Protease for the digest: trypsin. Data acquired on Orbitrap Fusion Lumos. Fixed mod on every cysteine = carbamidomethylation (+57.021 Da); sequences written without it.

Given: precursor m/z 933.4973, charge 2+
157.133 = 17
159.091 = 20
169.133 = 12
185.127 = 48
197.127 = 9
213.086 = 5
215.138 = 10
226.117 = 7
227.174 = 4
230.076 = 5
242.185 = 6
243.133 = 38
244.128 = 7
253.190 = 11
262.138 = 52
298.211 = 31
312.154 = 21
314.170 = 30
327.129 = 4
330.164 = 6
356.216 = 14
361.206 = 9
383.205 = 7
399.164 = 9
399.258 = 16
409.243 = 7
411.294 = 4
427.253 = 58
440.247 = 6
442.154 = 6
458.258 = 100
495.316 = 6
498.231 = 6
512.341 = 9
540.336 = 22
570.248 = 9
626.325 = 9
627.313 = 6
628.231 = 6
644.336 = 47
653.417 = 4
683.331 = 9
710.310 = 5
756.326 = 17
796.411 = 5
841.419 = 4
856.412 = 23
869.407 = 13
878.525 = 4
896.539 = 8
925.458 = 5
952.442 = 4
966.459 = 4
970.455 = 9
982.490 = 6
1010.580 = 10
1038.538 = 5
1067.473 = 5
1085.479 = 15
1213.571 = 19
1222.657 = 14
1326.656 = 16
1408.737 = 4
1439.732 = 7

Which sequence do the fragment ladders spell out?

At charge 2+, a precursor m/z of 933.4973 gives a neutral mass of 1864.980 Da.

y ladder from the C-terminus, baseline water + proton = 19.018:
y2 262.138: +243.120 = a gap, perhaps D + K, or G + W, or R + S
y3 361.206: +99.068 = V
y4 458.258: +97.052 = P
y5 644.336: +186.078 = W
y7 856.412: +212.076 = a gap, perhaps D + P
y8 970.455: +114.043 = N
y9 1085.479: +115.024 = D
y10 1213.571: +128.092 = K
y11 1326.656: +113.085 = L/I
y12 1439.732: +113.076 = L/I
Spacing between the final y ion and MH+: 426.26 = residues not identified by this step

The b series is read from the N-terminus and starts from a proton (1.007):
b2 185.127: +184.120 = a gap, perhaps A + L/I
b3 298.211: +113.084 = L/I
b4 427.253: +129.042 = E
b5 540.336: +113.083 = L/I
b6 653.417: +113.081 = L/I
b8 896.539: +243.122 = a gap, perhaps D + K, or R + S
b9 1010.580: +114.041 = N
b11 1222.657: +212.077 = a gap, perhaps D + P
b12 1408.737: +186.080 = W

Reading, N- to C-terminus: [184.120 Da]LELLKDN[212.077 Da]WPV[243.120 Da] (unresolved stretches are given as masses). Any L could be I.

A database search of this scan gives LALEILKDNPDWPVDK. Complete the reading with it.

LA accounts for the 184.120 gap (calc. 184.121).
PD accounts for the 212.077 gap (calc. 212.080).
DK accounts for the 243.120 gap (calc. 243.122).
Total: 1864.993 Da calculated, 1864.980 Da from the precursor.

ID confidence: firm
Fragment matches: 262.138 = y2, 361.206 = y3, 458.258 = y4, 644.336 = y5, 856.412 = y7, 970.455 = y8, 1085.479 = y9, 1213.571 = y10, 1326.656 = y11, 1439.732 = y12, 185.127 = b2, 298.211 = b3, 427.253 = b4, 540.336 = b5, 653.417 = b6, 896.539 = b8, 1010.580 = b9, 1222.657 = b11, 1408.737 = b12, 244.128 = y2-18, 440.247 = y4-18, 626.325 = y5-18, 627.313 = y5-17, 952.442 = y8-18, 1067.473 = y9-18, 409.243 = b4-18, 878.525 = b8-18, 157.133 = a2, 399.258 = a4, 512.341 = a5, 169.133 = int PV-28, 197.127 = int PV, 213.086 = int PD, 215.138 = int LE-28, 227.174 = int IL, 230.076 = int DN, 242.185 = int LK, 243.133 = int LE, 312.154 = int PVD, 314.170 = int ALE, 327.129 = int DNP, 356.216 = int LEI, 383.205 = int WPV, 399.164 = int PDW, 442.154 = int DNPD, 498.231 = int DWPV, 710.310 = int PDWPVD, 159.091 = Imm-W